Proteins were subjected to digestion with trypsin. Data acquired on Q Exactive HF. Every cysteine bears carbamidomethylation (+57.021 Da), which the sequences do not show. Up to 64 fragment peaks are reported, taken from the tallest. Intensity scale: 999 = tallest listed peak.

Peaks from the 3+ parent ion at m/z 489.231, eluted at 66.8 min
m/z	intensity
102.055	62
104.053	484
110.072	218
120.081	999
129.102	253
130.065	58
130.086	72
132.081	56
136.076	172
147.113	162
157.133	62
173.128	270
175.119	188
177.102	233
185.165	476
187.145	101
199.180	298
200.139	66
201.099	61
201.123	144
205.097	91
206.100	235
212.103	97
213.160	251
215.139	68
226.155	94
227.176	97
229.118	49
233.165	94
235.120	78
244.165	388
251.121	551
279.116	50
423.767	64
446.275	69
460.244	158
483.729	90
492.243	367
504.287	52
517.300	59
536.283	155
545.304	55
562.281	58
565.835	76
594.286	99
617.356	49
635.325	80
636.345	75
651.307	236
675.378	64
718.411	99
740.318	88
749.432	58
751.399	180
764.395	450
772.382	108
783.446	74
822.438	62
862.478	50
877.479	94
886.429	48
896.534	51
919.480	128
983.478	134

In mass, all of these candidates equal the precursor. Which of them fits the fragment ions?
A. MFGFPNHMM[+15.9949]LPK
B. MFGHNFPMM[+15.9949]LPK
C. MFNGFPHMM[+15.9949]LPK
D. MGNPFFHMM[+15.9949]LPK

Result: A, MFGFPNHMM[+15.9949]LPK. b and y ion matches: 10 for A, 6 for B, 7 for C and 5 for D.

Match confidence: 0.90
Could also be: MFGFPNHM[+15.9949]MLPK (0.10)
Assigned peaks (best match): 104.053 Imm-M; 110.072 Imm-H; 120.081 Imm-F; 129.102 y(1)-H2O; 130.086 y(1)-NH3; 147.113 y(1); 226.155 y(2)-H2O; 244.165 y(2); 251.121 a(2); 279.116 b(2); 460.244 y(8)-CH4SO^2; 483.729 y(8)-NH3^2; 492.243 y(8)^2; 504.287 y(4); 594.286 y(10)^2; 635.325 y(5); 740.318 internal-PNHMM[+15.9949]L; 772.382 y(6); 886.429 y(7); 919.480 y(8)-CH4SO; 983.478 y(8)